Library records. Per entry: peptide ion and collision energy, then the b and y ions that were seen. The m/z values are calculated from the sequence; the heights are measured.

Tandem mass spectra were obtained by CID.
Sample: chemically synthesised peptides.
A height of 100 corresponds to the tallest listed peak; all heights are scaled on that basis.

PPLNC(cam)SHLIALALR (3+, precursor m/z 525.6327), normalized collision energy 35
[175.119, 2] y(1)
[195.113, 1] b(2)
[272.184, 1] y(5)++
[288.203, 4] y(2)
[308.197, 1] b(3)
[328.726, 1] y(6)++
[359.240, 14] y(3)
[385.268, 1] y(7)++
[403.684, 96] b(7)++
[422.240, 1] b(4)
[453.798, 1] y(8)++
[460.226, 100] b(8)++
[472.324, 24] y(4)
[497.314, 28] y(9)++
[516.768, 60] b(9)++
[543.361, 90] y(5)
[552.287, 27] b(10)++
[577.329, 3] y(10)++
[582.270, 4] b(5)
[634.351, 7] y(11)++
[644.348, 9] b(12)++
[656.445, 78] y(6)
[669.302, 4] b(6)
[690.893, 13] y(12)++
[700.890, 1] b(13)++
[739.419, 59] y(13)++
[769.529, 17] y(7)
[806.361, 38] b(7)
[906.588, 2] y(8)
[919.445, 3] b(8)
[993.620, 1] y(9)
[1153.651, 1] y(10)
[1216.651, 1] b(11)

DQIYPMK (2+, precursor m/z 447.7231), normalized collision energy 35
[147.113, 4] y(1)
[244.093, 54] b(2)
[278.153, 2] y(2)
[326.180, 1] y(5)++
[357.177, 21] b(3)
[375.206, 29] y(3)
[390.210, 5] y(6)++
[520.240, 13] b(4)
[538.269, 53] y(4)
[617.293, 2] b(5)
[651.353, 100] y(5)
[748.333, 7] b(6)
[779.412, 1] y(6)

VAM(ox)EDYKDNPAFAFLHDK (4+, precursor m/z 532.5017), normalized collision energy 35
[147.113, 1] y(1)
[171.113, 3] b(2)
[171.432, 3] y(4)+++
[200.103, 1] y(3)++
[244.134, 1] y(6)+++
[256.645, 1] y(4)++
[262.140, 2] y(2)
[293.157, 1] y(7)+++
[318.148, 2] b(3)
[330.179, 3] y(5)++
[349.187, 1] y(9)+++
[365.698, 4] y(6)++
[387.201, 1] y(10)+++
[399.199, 4] y(3)
[425.544, 1] y(11)+++
[427.192, 1] b(7)++
[439.232, 7] y(7)++
[447.191, 2] b(4)
[468.242, 2] y(12)+++
[474.751, 2] y(8)++
[512.283, 7] y(4)
[523.277, 100] y(9)++
[541.727, 11] b(9)++
[560.939, 3] y(14)+++
[562.218, 16] b(5)
[580.298, 1] y(10)++
[590.253, 4] b(10)++
[622.622, 4] b(16)+++
[625.772, 9] b(11)++
[637.812, 3] y(11)++
[659.351, 12] y(5)
[699.306, 6] b(12)++
[725.281, 4] b(6)
[730.388, 11] y(6)
[734.824, 5] b(13)++
[783.391, 1] y(13)++
[808.359, 1] b(14)++
[840.904, 2] y(14)++
[853.376, 1] b(7)
[877.457, 16] y(7)
[905.426, 3] y(15)++
[933.430, 1] b(16)++
[948.494, 1] y(8)
[968.403, 1] b(8)
[978.943, 1] y(16)++
[1014.462, 1] y(17)++
[1045.547, 1] y(9)
[1082.446, 1] b(9)
[1159.589, 1] y(10)
[1250.536, 1] b(11)
[1274.616, 1] y(11)

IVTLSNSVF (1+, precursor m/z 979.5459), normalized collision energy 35
[314.207, 2] b(3)
[352.187, 6] y(3)
[427.292, 11] b(4)
[466.230, 3] y(4)
[514.324, 8] b(5)
[553.262, 13] y(5)
[628.366, 13] b(6)
[666.346, 25] y(6)
[715.398, 52] b(7)
[767.393, 30] y(7)
[814.467, 100] b(8)
[866.462, 5] y(8)

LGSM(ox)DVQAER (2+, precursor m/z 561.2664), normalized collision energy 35
[171.113, 3] b(2)
[175.119, 11] y(1)
[258.145, 5] b(3)
[301.666, 1] y(5)++
[304.162, 20] y(2)
[359.180, 1] y(6)++
[375.199, 64] y(3)
[405.180, 8] b(4)
[432.698, 18] y(7)++
[476.214, 87] y(8)++
[503.257, 100] y(4)
[504.724, 42] y(9)++
[520.207, 50] b(5)
[602.326, 63] y(5)
[619.276, 14] b(6)
[717.353, 83] y(6)
[747.334, 14] b(7)
[818.371, 7] b(8)
[864.388, 19] y(7)
[947.414, 11] b(9)
[951.420, 13] y(8)
[1008.441, 23] y(9)

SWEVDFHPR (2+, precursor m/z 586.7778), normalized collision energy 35
[175.119, 4] y(1)
[272.172, 64] y(2)
[274.119, 71] b(2)
[278.653, 2] y(4)++
[336.167, 2] y(5)++
[403.161, 45] b(3)
[409.231, 36] y(3)
[450.222, 32] y(7)++
[451.196, 1] b(7)++
[502.230, 16] b(4)
[543.262, 18] y(8)++
[556.299, 63] y(4)
[617.257, 17] b(5)
[671.326, 78] y(5)
[764.325, 6] b(6)
[770.394, 85] y(6)
[899.437, 100] y(7)
[901.384, 67] b(7)
[998.437, 3] b(8)

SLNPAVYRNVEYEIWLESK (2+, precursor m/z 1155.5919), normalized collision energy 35
[363.187, 4] y(3)
[412.219, 1] b(4)
[476.271, 16] y(4)
[483.256, 2] b(5)
[508.270, 1] b(9)++
[582.325, 3] b(6)
[598.795, 1] y(9)++
[622.325, 1] b(11)++
[648.330, 1] y(10)++
[662.351, 48] y(5)
[703.857, 5] b(12)++
[705.351, 2] y(11)++
[745.388, 3] b(7)
[768.378, 20] b(13)++
[775.435, 27] y(6)
[783.402, 1] y(12)++
[824.920, 10] b(14)++
[864.933, 2] y(13)++
[901.489, 10] b(8)
[904.477, 17] y(7)
[914.467, 6] y(14)++
[949.986, 1] y(15)++
[974.502, 17] b(16)++
[1015.532, 7] b(9)
[1067.541, 33] y(8)
[1082.539, 6] b(18)++
[1112.076, 10] y(18)++
[1114.600, 26] b(10)
[1196.583, 11] y(9)
[1243.643, 55] b(11)
[1295.652, 5] y(10)
[1406.706, 27] b(12)
[1409.695, 8] y(11)
[1535.749, 69] b(13)
[1565.796, 7] y(12)
[1648.833, 100] b(14)
[1728.859, 11] y(13)
[1834.912, 42] b(15)
[1898.965, 1] y(15)
[1947.996, 32] b(16)
[1996.017, 3] y(16)

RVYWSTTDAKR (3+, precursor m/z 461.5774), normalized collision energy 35
[175.119, 17] y(1)
[187.629, 23] y(3)++
[210.124, 1] b(3)++
[245.143, 10] y(4)++
[256.177, 6] b(2)
[295.666, 31] y(5)++
[303.163, 30] b(4)++
[303.214, 30] y(2)
[346.190, 35] y(6)++
[346.679, 35] b(5)++
[374.251, 49] y(3)
[389.706, 21] y(7)++
[397.203, 1] b(6)++
[419.240, 42] b(3)
[447.727, 9] b(7)++
[482.746, 4] y(8)++
[489.278, 81] y(4)
[505.241, 1] b(8)++
[540.759, 1] b(9)++
[564.278, 8] y(9)++
[590.326, 100] y(5)
[605.319, 55] b(4)
[613.812, 9] y(10)++
[691.373, 37] y(6)
[692.352, 51] b(5)
[778.405, 14] y(7)
[793.399, 17] b(6)
[894.447, 2] b(7)
[964.485, 1] y(8)
[1009.474, 7] b(8)
[1080.511, 2] b(9)
[1127.548, 1] y(9)

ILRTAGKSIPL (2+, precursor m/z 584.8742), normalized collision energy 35
[227.175, 1] b(2)
[229.155, 47] y(2)
[278.184, 1] b(5)++
[279.186, 1] y(5)++
[342.239, 2] y(3)
[343.216, 1] y(7)++
[370.742, 3] b(7)++
[383.277, 3] b(3)
[393.740, 1] y(8)++
[414.259, 3] b(8)++
[429.271, 1] y(4)
[470.801, 14] b(9)++
[484.324, 1] b(4)
[519.327, 15] b(10)++
[528.332, 7] y(10)++
[555.361, 2] b(5)
[557.366, 2] y(5)
[612.383, 1] b(6)
[614.387, 1] y(6)
[685.424, 1] y(7)
[740.478, 10] b(7)
[786.472, 1] y(8)
[827.510, 3] b(8)
[940.594, 100] b(9)
[942.573, 3] y(9)
[1037.647, 1] b(10)
[1055.657, 1] y(10)

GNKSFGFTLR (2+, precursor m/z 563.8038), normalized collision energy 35
[172.072, 1] b(2)
[175.119, 2] y(1)
[288.203, 2] y(2)
[296.148, 1] b(6)++
[300.167, 6] b(3)
[387.199, 10] b(4)
[389.251, 11] y(3)
[414.224, 1] y(7)++
[420.206, 1] b(8)++
[478.272, 37] y(8)++
[534.267, 9] b(5)
[535.293, 6] y(9)++
[536.319, 9] y(4)
[591.289, 2] b(6)
[593.341, 29] y(5)
[738.357, 3] b(7)
[740.409, 52] y(6)
[827.441, 100] y(7)
[839.405, 1] b(8)
[952.489, 2] b(9)
[955.536, 6] y(8)

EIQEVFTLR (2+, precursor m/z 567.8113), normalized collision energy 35
[175.119, 3] y(1)
[243.134, 3] b(2)
[268.663, 1] y(4)++
[288.203, 8] y(2)
[318.197, 1] y(5)++
[371.193, 3] b(3)
[382.719, 1] y(6)++
[389.251, 35] y(3)
[446.748, 19] y(7)++
[500.235, 4] b(4)
[503.290, 1] y(8)++
[536.319, 100] y(4)
[599.304, 10] b(5)
[635.388, 25] y(5)
[746.372, 5] b(6)
[764.430, 25] y(6)
[847.420, 1] b(7)
[892.489, 14] y(7)
[960.504, 1] b(8)
[1005.573, 1] y(8)

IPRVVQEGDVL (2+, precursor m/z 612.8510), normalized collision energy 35
[211.144, 1] b(2)
[231.170, 6] y(2)
[283.195, 1] b(5)++
[346.197, 1] y(3)
[367.245, 3] b(3)
[403.219, 1] y(4)
[411.745, 1] b(7)++
[440.256, 1] b(8)++
[466.314, 2] b(4)
[497.769, 67] b(9)++
[507.783, 1] y(9)++
[532.261, 5] y(5)
[547.304, 100] b(10)++
[556.309, 5] y(10)++
[565.382, 12] b(5)
[660.320, 7] y(6)
[693.441, 13] b(6)
[759.388, 1] y(7)
[822.483, 9] b(7)
[858.457, 1] y(8)
[879.505, 3] b(8)
[994.532, 27] b(9)
[1014.558, 1] y(9)
[1093.600, 6] b(10)
[1111.611, 1] y(10)

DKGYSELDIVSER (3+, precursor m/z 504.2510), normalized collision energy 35
[152.584, 1] y(2)++
[175.119, 1] y(1)
[196.100, 1] y(3)++
[232.611, 1] b(4)++
[244.129, 2] b(2)
[245.635, 9] y(4)++
[276.127, 1] b(5)++
[304.162, 10] y(2)
[340.648, 1] b(6)++
[391.194, 76] y(3)
[464.214, 8] b(4)
[480.753, 1] y(8)++
[490.262, 100] y(4)
[511.245, 23] b(9)++
[524.269, 5] y(9)++
[560.780, 41] b(10)++
[603.346, 14] y(5)
[604.296, 19] b(11)++
[634.312, 2] y(11)++
[668.817, 2] b(12)++
[680.289, 13] b(6)
[698.359, 1] y(12)++
[718.373, 17] y(6)
[793.373, 11] b(7)
[831.457, 1] y(7)
[908.400, 38] b(8)
[960.500, 1] y(8)
[1021.484, 12] b(9)
[1120.552, 1] b(10)
[1207.584, 1] b(11)

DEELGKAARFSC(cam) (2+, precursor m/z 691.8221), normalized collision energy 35
[245.077, 19] b(2)
[266.081, 3] y(2)
[356.166, 5] y(6)++
[372.182, 1] b(7)++
[374.119, 37] b(3)
[413.149, 4] y(3)
[420.213, 2] y(7)++
[448.724, 8] y(8)++
[485.751, 4] b(9)++
[487.203, 9] b(4)
[505.266, 28] y(9)++
[544.225, 5] b(5)
[559.285, 3] b(10)++
[569.250, 16] y(4)
[569.787, 43] y(10)++
[602.801, 12] b(11)++
[634.309, 73] y(11)++
[640.287, 41] y(5)
[672.320, 4] b(6)
[711.324, 100] y(6)
[743.357, 12] b(7)
[814.394, 6] b(8)
[839.419, 27] y(7)
[896.441, 99] y(8)
[970.495, 11] b(9)
[1009.525, 20] y(9)
[1117.564, 5] b(10)
[1138.567, 4] y(10)
[1204.596, 4] b(11)